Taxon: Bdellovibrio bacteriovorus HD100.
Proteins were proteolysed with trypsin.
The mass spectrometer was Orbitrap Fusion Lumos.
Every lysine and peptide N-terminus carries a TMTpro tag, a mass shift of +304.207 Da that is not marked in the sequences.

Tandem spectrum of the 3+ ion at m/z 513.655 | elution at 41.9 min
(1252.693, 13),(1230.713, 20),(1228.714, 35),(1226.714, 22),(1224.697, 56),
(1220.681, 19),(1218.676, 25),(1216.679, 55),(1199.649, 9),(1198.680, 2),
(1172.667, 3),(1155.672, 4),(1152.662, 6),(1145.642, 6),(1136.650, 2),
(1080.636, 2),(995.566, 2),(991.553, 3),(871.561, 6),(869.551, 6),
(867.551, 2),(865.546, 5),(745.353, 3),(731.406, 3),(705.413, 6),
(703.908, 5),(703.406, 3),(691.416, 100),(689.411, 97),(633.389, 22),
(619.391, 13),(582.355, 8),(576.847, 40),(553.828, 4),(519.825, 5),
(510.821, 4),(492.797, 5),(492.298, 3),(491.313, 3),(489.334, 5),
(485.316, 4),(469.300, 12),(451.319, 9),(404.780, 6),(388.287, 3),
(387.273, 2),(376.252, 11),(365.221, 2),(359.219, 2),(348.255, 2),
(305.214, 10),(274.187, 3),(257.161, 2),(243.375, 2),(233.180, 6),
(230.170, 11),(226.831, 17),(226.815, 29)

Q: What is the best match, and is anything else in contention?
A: AKETNLVR
Probability: 99%
Other candidates: none found

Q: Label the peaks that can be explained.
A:
257.161 y2-17
274.187 y2
305.214 cleaved tag
348.255 a1
376.252 b1
387.273 y3
404.780 b2(2+)
469.300 b3(2+)
510.821 b4-18(2+)
519.825 b4(2+)
576.847 b5(2+)
582.355 y7(2+)
633.389 b6(2+)
731.406 y6